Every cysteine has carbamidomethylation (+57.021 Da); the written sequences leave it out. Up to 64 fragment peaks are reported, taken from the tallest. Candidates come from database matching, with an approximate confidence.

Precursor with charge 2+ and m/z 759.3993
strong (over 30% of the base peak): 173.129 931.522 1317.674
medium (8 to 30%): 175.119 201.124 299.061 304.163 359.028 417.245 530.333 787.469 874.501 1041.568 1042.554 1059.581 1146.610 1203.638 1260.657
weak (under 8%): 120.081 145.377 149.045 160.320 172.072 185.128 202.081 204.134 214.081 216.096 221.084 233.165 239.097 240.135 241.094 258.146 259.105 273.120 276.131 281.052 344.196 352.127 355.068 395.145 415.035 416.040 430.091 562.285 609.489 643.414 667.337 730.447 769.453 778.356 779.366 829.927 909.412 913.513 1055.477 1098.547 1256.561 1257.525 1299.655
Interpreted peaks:
- y1 +R, 175.119
- y2 +E, 304.163
- y3 +L, 417.245
- y4 +L, 530.333
- y5 +L, 643.414
- y6 +S, 730.447
- y7 +G, 787.469
- y8 +S, 874.501
- y9 +G, 931.522
- y10 +Q, 1059.581
- y11 +S, 1146.610
- y12 +G, 1203.638
- y13 +G, 1260.657
- y14 +G, 1317.674
- b2 +SI, 201.124
- b3 +G, 258.146
- y7-H2O, 769.453
- y9-H2O, 913.513
- y10-H2O, 1041.568
- y10-NH3, 1042.554
- b3-H2O, 240.135
- a2, 173.129
- internal GGG, 172.072
- internal GGS, 202.081
- internal SQ, 216.096
- internal GGGS, 259.105
- internal GSQ, 273.120
Peptide: SIGGGSQGSGSLLLER
Match confidence: almost certain
Elemental formula: C62H108N20O24; Backbone bonds with an ion: 14 of 15; Organism: Trichoplusia ni; Observed mass: 1516.784 Da

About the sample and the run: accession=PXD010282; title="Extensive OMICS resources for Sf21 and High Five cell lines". Organisms in this study: Spodoptera frugiperda and Trichoplusia ni. Digest: trypsin. The peak lists were processed by MaxQuant, which moves fragments of known charge to their 1+ m/z.